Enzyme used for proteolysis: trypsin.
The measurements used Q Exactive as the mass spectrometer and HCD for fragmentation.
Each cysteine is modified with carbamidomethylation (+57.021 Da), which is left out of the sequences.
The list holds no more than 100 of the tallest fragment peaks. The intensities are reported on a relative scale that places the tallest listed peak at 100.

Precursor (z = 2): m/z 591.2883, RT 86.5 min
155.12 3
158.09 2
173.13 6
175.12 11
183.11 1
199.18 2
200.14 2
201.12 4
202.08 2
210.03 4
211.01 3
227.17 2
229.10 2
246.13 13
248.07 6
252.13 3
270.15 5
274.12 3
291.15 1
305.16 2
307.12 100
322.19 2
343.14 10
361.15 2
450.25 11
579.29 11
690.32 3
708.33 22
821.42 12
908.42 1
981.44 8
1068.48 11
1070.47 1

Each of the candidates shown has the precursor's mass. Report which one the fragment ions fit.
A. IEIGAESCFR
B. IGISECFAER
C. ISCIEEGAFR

Candidate C, ISCIEEGAFR.

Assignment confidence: 99%
Peak annotations: y1 at 175.12; y2 at 322.19; y4 at 450.25; y5 at 579.29; y6 at 708.33; y7 at 821.42; y8 at 981.44; y9 at 1068.48; b2 at 201.12; b3 at 361.15; y1-NH3 at 158.09; y2-NH3 at 305.16; y6-H2O at 690.32; b2-H2O at 183.11; b3-H2O at 343.14; a2 at 173.13; internal CI-CO at 246.13; internal SC at 248.07; internal CI at 274.12